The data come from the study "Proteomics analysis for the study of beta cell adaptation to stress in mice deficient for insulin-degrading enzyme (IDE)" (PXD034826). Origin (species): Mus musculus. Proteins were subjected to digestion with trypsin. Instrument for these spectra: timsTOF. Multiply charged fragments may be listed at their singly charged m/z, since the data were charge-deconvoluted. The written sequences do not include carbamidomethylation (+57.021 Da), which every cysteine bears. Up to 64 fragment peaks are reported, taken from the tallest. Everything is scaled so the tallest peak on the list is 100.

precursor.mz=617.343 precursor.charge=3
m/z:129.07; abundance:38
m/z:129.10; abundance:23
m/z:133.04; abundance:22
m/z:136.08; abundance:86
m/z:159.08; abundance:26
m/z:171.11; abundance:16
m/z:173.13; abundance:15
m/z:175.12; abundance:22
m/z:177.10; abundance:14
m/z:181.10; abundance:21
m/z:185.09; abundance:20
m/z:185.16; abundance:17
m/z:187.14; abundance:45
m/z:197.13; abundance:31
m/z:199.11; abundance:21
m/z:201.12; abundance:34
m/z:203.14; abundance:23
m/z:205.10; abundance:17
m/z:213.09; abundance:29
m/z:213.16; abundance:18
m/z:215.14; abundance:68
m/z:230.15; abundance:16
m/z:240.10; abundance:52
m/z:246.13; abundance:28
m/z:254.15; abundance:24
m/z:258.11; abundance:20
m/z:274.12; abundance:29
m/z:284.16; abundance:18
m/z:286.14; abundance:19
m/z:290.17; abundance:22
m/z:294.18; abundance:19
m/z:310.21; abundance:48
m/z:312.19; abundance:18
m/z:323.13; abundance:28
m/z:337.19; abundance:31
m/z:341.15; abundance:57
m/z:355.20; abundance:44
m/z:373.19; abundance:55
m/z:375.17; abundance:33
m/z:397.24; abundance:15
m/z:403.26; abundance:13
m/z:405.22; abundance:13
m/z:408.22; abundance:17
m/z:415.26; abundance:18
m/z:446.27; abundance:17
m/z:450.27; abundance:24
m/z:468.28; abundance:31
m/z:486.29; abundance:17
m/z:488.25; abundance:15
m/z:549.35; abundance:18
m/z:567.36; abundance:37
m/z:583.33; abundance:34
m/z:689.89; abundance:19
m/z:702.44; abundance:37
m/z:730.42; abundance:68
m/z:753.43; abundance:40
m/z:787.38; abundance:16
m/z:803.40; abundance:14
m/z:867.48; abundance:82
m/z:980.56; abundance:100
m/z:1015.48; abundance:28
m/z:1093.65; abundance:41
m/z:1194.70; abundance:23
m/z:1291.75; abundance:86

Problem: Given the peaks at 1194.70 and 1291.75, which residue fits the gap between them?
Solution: The gap amounts to 97.05; the matching residue is proline (P) at residue mass 97.05.

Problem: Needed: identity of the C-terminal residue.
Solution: The residue is arginine (R).

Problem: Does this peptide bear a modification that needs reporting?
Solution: Modifications to report: none.

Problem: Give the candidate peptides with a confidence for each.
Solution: EQTLSPTIINGLHSIAR
Conf.: almost certain, 99%
Lower-ranked matches: none close

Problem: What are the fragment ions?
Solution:
  175.12 y(1)
  240.10 b(2)-18
  258.11 b(2)
  286.14 int SPT
  294.18 int PTI-18
  312.19 int PTI
  341.15 b(3)-18
  446.27 y(4)
  583.33 y(5)
  689.89 y(13)^2
  753.43 y(7)
  867.48 y(8)
  980.56 y(9)
  1093.65 y(10)
  1194.70 y(11)
  1291.75 y(12)

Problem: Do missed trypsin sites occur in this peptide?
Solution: No missed sites.

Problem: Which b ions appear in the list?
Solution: b2.

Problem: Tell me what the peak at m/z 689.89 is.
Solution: m/z 689.89 corresponds to y(13)^2, i.e. the last 13 residues (SPTIINGLHSIAR), charge 2+.